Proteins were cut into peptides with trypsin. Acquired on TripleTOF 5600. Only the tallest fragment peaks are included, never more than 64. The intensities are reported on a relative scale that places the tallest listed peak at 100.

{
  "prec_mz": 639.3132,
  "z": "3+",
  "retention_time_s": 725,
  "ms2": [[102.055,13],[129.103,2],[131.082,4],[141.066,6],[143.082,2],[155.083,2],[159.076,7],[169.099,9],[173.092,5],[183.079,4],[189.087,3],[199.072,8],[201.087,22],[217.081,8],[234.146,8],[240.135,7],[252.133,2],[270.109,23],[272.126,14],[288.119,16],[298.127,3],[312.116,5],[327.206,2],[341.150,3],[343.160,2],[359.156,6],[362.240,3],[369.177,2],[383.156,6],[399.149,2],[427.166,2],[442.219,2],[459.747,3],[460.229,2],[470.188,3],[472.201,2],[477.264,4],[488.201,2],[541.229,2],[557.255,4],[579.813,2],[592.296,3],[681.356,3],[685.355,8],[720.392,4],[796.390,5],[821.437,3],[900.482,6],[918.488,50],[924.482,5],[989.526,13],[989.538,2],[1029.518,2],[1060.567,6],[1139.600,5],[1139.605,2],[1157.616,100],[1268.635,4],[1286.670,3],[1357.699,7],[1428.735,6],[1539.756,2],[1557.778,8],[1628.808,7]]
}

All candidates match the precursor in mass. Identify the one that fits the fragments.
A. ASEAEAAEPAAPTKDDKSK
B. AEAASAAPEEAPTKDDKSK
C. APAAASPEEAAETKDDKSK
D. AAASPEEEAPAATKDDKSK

A. Ion types: b and y; matched: 20 for A, 12 for B, 8 for C and 8 for D.

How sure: confident
Assigned peaks: 234.146 is y2+; 362.240 is y3+; 477.264 is y4+; 592.296 is y5+; 720.392 is y6+; 821.437 is y7+; 918.488 is y8+; 459.747 is y8++; 989.526 is y9+; 1060.567 is y10+; 1157.616 is y11+; 1286.670 is y12+; 1357.699 is y13+; 1428.735 is y14+; 1557.778 is y15+; 1628.808 is y16+; 159.076 is b2+; 288.119 is b3+; 359.156 is b4+; 488.201 is b5+; 129.103 is y1-H2O+; 900.482 is y8-H2O+; 1139.605 is y11-H2O+; 1268.635 is y12-H2O+; 1539.756 is y15-H2O+; 141.066 is b2-H2O+; 270.109 is b3-H2O+; 341.150 is b4-H2O+; 470.188 is b5-H2O+; 541.229 is b6-H2O+; 131.082 is a2+; 143.082 is internal AA; 169.099 is internal PA; 173.092 is internal EA-CO; 189.087 is internal SE-CO; 199.072 is internal SE-H2O; 201.087 is internal EA; 217.081 is internal SE; 240.135 is internal PAA; 272.126 is internal AEA; 327.206 is internal PTK; 343.160 is internal AEAA; 369.177 is internal AAEP; 557.255 is internal PTKDD; 685.355 is internal PTKDDK; 102.055 is E immonium